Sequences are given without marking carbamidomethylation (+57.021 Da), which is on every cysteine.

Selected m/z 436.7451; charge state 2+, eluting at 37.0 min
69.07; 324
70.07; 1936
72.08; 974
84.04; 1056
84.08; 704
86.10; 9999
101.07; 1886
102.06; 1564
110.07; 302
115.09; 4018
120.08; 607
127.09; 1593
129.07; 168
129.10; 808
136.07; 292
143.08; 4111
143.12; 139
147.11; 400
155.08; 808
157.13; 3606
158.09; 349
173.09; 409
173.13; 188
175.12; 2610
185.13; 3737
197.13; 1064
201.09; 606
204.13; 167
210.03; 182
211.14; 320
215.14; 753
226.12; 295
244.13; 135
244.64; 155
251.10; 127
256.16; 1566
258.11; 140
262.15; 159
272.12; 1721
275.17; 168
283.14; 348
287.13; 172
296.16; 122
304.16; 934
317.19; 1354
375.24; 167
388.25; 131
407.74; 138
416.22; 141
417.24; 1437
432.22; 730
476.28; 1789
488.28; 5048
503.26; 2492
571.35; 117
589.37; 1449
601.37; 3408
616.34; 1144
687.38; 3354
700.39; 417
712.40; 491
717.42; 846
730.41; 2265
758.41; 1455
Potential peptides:
  AAEIALER - 0.99
Calculated mass: 871.4763 Da; Matched intensity: 60%; Cleavages seen: 6 of 7; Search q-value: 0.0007; Residues the ladder does not order: none
Peaks accounted for:
69.07; 324 (?)
70.07; 1936 (?)
72.08; 974 (?)
84.04; 1056 (imm(E-H2O))
84.08; 704 (?)
86.10; 9999 (imm(L/I))
101.07; 1886 (?)
102.06; 1564 (imm(E))
110.07; 302 (?)
115.09; 4018 (a2)
120.08; 607 (?)
127.09; 1593 (?)
129.07; 168 (?)
129.10; 808 (?)
136.07; 292 (?)
143.08; 4111 (b2)
143.12; 139 (?)
147.11; 400 (?)
155.08; 808 (?)
157.13; 3606 (int(IA-CO))
158.09; 349 (y1-NH3)
173.09; 409 (int(AE-CO))
173.13; 188 (?)
175.12; 2610 (y1)
185.13; 3737 (int(IA))
197.13; 1064 (?)
201.09; 606 (int(AE))
204.13; 167 (?)
210.03; 182 (?)
211.14; 320 (?)
215.14; 753 (?)
226.12; 295 (?)
244.13; 135 (a3)
244.64; 155 (y4++)
251.10; 127 (?)
256.16; 1566 (?)
258.11; 140 (?)
262.15; 159 (?)
272.12; 1721 (b3)
275.17; 168 (?)
283.14; 348 (?)
287.13; 172 (y2-NH3)
296.16; 122 (?)
304.16; 934 (y2)
317.19; 1354 (?)
375.24; 167 (?)
388.25; 131 (?)
407.74; 138 (?)
416.22; 141 (?)
417.24; 1437 (y3)
432.22; 730 (?)
476.28; 1789 (?)
488.28; 5048 (y4)
503.26; 2492 (?)
571.35; 117 (?)
589.37; 1449 (?)
601.37; 3408 (y5)
616.34; 1144 (?)
687.38; 3354 (?)
700.39; 417 (?)
712.40; 491 (y6-H2O)
717.42; 846 (?)
730.41; 2265 (y6)
758.41; 1455 (?)

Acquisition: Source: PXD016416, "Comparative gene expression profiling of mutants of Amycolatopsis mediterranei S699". Taxonomy: Amycolatopsis mediterranei S699. The proteins had been digested by trypsin. Source instrument: Q Exactive.